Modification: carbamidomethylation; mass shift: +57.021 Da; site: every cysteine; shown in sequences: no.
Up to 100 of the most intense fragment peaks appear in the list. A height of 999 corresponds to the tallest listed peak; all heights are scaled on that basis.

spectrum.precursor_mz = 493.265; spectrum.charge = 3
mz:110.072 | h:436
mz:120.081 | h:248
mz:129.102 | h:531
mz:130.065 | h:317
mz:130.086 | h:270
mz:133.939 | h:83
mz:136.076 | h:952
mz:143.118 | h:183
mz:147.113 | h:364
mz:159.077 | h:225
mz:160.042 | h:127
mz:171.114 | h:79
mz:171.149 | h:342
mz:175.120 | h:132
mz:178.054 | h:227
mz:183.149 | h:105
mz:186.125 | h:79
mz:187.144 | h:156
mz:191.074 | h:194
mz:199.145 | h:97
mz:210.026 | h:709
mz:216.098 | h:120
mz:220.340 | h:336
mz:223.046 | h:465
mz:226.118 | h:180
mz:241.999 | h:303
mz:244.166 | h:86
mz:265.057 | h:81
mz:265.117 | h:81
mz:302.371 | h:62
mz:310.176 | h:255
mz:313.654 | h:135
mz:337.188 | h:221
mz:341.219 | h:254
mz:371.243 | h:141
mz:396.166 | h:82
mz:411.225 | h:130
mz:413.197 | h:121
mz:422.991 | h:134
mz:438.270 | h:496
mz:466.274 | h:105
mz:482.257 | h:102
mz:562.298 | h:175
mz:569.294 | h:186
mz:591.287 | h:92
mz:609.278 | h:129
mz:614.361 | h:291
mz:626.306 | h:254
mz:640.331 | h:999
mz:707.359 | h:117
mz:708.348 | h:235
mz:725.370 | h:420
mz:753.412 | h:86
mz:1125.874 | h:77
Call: QFHVNVIASATYK
Confidence: almost certain, 99%
Alternative assignments: none
Mods: none | Calculated mass: 1476.7725 Da | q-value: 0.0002 | Residues the ladder does not order: Q1-H3, V4-N5
Marked peaks:
110.072	Imm-H
120.081	Imm-F
129.102	y1-H2O
130.086	y1-NH3
136.076	Imm-Y
147.113	y1
159.077	internal AS
265.117	internal TY
310.176	y2
313.654	b5^2+
396.166	b3-NH3
411.225	y3
413.197	b3
482.257	y4
569.294	y5
609.278	b5-NH3
626.306	b5
640.331	y6
707.359	b6-H2O
708.348	b6-NH3
725.370	b6
753.412	y7

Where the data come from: Protease for the digest: trypsin. The instrument was Orbitrap Fusion. The peak lists were processed by MaxQuant, which moves fragments of known charge to their 1+ m/z.